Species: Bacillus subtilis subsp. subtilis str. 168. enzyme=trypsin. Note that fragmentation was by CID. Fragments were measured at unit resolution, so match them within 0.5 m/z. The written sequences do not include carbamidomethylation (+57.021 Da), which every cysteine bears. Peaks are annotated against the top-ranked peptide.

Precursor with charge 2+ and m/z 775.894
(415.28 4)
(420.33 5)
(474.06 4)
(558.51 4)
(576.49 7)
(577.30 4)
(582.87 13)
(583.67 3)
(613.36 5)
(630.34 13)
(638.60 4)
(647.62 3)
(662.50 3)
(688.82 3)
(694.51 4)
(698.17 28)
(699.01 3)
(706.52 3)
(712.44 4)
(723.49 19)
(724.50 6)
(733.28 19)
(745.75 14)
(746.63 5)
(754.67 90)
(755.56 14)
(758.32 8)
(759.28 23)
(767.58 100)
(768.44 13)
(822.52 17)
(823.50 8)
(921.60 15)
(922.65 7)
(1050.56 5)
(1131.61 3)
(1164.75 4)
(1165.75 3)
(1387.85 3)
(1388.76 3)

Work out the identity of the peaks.
420.33	y4
576.49	y5 +R
723.49	y6 +F
822.52	y7 +V
921.60	y8 +V
1050.56	y9 +E
1164.75	y10 +N
582.87	y10++
647.62	y11++ +E
698.17	y12++ +T
630.34	b5
1131.61	b9
706.52	y6-NH3
613.36	b5-NH3
712.44	b6-NH3
1387.85	b12-NH3
577.30	y5 isotope
724.50	y6 isotope
823.50	y7 isotope
922.65	y8 isotope
1165.75	y10 isotope
1388.76	b12-NH3 isotope

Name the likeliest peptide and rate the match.
1. [Carbamyl]-ITENEVVFRSGEK [85%]

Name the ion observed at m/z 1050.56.
m/z 1050.56 is identified as y9, representing the last 9 residues (EVVFRSGEK), charge 1+.

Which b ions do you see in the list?
b5 and b9.

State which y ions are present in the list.
y4, y5, y6, y7, y8, y9, y10, y11 and y12.